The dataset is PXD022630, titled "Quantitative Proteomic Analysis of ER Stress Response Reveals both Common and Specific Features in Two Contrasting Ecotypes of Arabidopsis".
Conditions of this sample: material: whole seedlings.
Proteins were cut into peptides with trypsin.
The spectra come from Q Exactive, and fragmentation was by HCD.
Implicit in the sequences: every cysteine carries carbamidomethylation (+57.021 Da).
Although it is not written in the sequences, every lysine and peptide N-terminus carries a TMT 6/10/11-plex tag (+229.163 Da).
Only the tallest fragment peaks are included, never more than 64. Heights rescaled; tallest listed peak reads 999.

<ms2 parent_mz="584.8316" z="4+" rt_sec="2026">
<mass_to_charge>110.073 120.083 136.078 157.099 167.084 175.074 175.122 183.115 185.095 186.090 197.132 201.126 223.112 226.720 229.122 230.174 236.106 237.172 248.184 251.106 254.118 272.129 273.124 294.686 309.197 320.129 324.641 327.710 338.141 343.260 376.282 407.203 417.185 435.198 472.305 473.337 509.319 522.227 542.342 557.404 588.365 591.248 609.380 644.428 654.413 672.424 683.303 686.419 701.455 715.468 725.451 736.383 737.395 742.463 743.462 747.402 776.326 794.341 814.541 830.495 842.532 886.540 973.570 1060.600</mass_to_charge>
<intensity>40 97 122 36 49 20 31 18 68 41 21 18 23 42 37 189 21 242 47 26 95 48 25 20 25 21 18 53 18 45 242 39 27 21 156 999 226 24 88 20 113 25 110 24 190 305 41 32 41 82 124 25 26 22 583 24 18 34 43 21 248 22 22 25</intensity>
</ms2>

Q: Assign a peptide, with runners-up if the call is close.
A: LELSAVPSSYSSGQLDPK
Certainty: 0.99

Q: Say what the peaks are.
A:
mz,ion
376.28,y1
473.34,y2
237.17,y2^2
588.37,y3
294.69,y3^2
701.46,y4
886.54,y6
973.57,y7
1060.60,y8
343.26,b1
472.31,b2
672.42,b4
743.46,b5
842.53,b6
654.41,b4-H2O
725.45,b5-H2O
644.43,a4
715.47,a5
814.54,a6
157.10,internal PS-CO
167.08,internal PS-H2O
175.07,internal SS
183.12,internal LS-H2O
185.10,internal PS
186.09,internal GQ
197.13,internal VP
201.13,internal LS
223.11,internal SY-CO
229.12,internal LD
251.11,internal SY
254.12,internal PSS-H2O
272.13,internal PSS
273.12,internal SGQ
320.13,internal SSY-H2O
338.14,internal SSY
435.20,internal PSSY
522.23,internal PSSYS
136.08,imm. Y
230.17,cleaved tag

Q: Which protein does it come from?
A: glucose-6-phosphate 1-epimerase (At5g57330, A0A178UC08), residues 291 to 308.

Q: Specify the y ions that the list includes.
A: y1, y2, y3, y4, y6, y7 and y8.

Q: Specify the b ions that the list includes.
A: b1, b2, b4, b5 and b6.

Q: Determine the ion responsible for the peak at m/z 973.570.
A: You are looking at y7 at m/z 973.570, which corresponds to the last 7 residues (SGQLDPK), charge 1+.